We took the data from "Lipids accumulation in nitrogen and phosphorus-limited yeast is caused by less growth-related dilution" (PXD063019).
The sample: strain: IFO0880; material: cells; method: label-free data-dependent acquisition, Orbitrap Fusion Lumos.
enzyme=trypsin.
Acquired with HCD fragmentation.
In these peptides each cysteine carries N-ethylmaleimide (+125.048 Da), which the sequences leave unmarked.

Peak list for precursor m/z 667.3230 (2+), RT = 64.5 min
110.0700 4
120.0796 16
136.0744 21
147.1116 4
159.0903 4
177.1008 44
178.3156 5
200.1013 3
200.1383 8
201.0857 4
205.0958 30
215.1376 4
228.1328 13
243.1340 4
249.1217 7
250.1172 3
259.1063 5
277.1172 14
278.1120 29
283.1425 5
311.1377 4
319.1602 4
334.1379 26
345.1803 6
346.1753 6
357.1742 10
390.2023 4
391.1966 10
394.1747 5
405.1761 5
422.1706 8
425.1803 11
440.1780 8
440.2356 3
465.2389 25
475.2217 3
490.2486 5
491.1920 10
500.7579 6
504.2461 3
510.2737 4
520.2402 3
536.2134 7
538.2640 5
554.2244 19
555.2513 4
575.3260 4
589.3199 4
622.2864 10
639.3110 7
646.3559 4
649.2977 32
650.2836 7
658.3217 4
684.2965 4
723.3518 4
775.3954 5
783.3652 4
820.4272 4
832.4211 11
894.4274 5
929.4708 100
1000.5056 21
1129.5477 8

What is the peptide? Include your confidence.
GFEAPGWVDEVK [0.99]

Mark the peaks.
147.1116: y1 | 490.2486: y4 | 589.3199: y5 | 775.3954: y6 | 832.4211: y7 | 929.4708: y8 | 465.2389: y8++ | 1000.5056: y9 | 500.7579: y9++ | 1129.5477: y10 | 205.0958: b2 | 334.1379: b3 | 405.1761: b4 | 177.1008: a2 | 658.3217: p-H2O++ | 201.0857: internal EA | 249.1217: internal FE-CO | 259.1063: internal FE-H2O | 277.1172: internal FE | 555.2513: internal PGWVD | 684.2965: internal PGWVDE | 120.0796: imm(F) | 159.0903: imm(W)

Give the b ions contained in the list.
b2, b3 and b4.